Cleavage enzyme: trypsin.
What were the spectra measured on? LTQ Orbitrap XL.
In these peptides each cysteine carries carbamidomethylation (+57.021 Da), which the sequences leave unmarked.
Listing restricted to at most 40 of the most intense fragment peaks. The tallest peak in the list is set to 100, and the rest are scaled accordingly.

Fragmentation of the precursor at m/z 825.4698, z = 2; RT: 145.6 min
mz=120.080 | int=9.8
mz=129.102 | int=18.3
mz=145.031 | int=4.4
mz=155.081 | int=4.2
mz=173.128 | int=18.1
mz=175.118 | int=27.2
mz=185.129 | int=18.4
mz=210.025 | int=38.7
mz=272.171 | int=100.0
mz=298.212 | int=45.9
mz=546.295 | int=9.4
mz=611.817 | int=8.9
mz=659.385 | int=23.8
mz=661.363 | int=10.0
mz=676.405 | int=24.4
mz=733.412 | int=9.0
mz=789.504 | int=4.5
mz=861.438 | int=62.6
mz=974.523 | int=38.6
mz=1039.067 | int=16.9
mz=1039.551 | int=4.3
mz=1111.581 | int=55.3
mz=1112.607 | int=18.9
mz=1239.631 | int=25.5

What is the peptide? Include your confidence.
1) IALLQHIAEQGSITR (99%)

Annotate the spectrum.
{"y8": 861.44, "y10": 1111.58, "b3": 298.21, "y9": 974.52, "y1": 175.12, "y11": 1239.63, "b6": 676.41, "b6-17": 659.39, "b2": 185.13, "y6": 661.36, "y13(2+)": 733.41, "y11-17(2+)": 611.82, "b7": 789.50}